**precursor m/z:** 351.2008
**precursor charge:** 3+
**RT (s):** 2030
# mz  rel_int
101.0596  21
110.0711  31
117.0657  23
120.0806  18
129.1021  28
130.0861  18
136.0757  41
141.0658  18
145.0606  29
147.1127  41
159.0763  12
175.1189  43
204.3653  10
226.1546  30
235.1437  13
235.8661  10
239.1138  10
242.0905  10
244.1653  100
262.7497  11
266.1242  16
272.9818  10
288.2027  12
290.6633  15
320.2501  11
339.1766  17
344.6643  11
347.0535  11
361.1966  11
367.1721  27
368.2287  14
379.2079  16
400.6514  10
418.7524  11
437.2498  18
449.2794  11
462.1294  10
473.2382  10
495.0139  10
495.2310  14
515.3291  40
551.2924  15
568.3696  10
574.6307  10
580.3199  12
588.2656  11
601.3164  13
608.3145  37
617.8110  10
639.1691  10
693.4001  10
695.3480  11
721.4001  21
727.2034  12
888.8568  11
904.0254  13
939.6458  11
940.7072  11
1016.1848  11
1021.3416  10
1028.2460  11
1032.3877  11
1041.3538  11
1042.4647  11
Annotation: 147.1127 = y1+ | 244.1653 = y2+ | 368.2287 = y6++ | 418.7524 = y7++ | 145.0606 = b2+ | 695.3480 = b7+ | 129.1021 = y1-H2O+ | 130.0861 = y1-NH3+ | 226.1546 = y2-H2O+ | 117.0657 = a2+ | 367.1721 = internal-THQ | 379.2079 = internal-HQL | 110.0711 = immonium H
Putative peptide: SGATHQLIPK (65%); or SGATHQLLPK (30%)
Leucine and isoleucine cannot be told apart here.
Neutral mass: 1050.581 Da

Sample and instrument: The biological material was derived from Chlamydomonas reinhardtii. Sample conditions: material: soluble secretome of mating gametes; extract: SDS-PAGE gel slice, tryptic digest. Proteins were proteolysed with trypsin. Instrument used: Orbitrap Fusion.